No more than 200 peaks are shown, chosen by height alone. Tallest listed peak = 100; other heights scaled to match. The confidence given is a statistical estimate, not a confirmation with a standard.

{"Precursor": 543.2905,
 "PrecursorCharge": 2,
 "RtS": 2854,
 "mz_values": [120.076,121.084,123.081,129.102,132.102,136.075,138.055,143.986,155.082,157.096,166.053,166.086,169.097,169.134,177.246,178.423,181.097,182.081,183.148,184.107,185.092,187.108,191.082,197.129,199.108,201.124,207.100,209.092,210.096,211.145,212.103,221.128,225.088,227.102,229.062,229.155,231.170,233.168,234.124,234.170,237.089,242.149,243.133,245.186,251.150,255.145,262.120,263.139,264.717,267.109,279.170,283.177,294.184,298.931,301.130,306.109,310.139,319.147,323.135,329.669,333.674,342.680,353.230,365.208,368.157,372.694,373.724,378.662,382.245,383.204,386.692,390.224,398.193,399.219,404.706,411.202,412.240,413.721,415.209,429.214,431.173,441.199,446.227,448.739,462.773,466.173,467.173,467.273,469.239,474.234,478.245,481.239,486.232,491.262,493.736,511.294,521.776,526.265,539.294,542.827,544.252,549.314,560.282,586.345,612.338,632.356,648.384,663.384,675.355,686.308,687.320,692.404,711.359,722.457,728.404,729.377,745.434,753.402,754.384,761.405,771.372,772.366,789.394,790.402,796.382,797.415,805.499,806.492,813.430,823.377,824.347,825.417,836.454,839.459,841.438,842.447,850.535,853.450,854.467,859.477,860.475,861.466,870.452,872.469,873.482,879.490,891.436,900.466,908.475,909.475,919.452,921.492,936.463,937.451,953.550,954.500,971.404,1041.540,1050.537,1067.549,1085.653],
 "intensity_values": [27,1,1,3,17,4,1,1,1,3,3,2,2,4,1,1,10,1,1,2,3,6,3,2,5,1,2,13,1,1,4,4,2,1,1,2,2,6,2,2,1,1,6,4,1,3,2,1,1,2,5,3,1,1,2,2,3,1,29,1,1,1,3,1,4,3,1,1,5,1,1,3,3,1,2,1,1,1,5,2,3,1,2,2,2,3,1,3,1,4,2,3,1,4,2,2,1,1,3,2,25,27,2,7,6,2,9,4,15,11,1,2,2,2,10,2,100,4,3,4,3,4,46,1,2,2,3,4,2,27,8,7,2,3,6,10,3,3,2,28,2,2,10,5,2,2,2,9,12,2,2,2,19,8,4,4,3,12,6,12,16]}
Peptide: EPNPVRNFL [99%]
Modifications: none
Chemical formula: C49H76N14O14
Monoisotopic mass: 1084.5665 Da
Precursor error: -0.1 ppm
Matched intensity: 43%
Bond coverage: 6 of 8
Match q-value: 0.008
From protein: Coiled-coil domain-containing protein 9 (CCDC9, Q9Y3X0)
Residues: 187-195
Species: Homo sapiens
Measured neutral mass: 1084.566 Da
Order taken from the database: E1-P2, R6-N7
Interpreted peaks:
* 132.102 = y1
* 279.170 = y2
* 549.314 = y4
* 648.384 = y5
* 745.434 = y6
* 859.477 = y7
* 227.102 = b2
* 728.404 = y6-NH3
* 842.447 = y7-NH3
* 209.092 = b2-H2O
* 323.135 = b3-H2O
* 675.355 = b6-H2O
* 789.394 = b7-H2O
* 936.463 = b8-H2O
* 937.451 = b8-NH3
* 199.108 = a2
* 169.134 = int PV-CO
* 184.107 = int PN-CO
* 197.129 = int PV
* 212.103 = int PN
* 234.124 = int NF-CO
* 262.120 = int NF
* 353.230 = int PVR
* 467.273 = int NPVR
* 210.096 = b2-H2O+i
* 790.402 = b7-H2O+i
* 860.475 = y7+i

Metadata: The sample was sourced from Homo sapiens. Experimental condition: strain: C1R.B*07:02; material: B-lymphoblastoid cells; genotype: transfected with HLA-B*07:02; treatment: uninfected; extract: HLA class I peptides immunopurified with W6/32 antibody; fraction: pool 2. The peptides were analyzed without enzymatic digestion. Spectrometer: Q Exactive.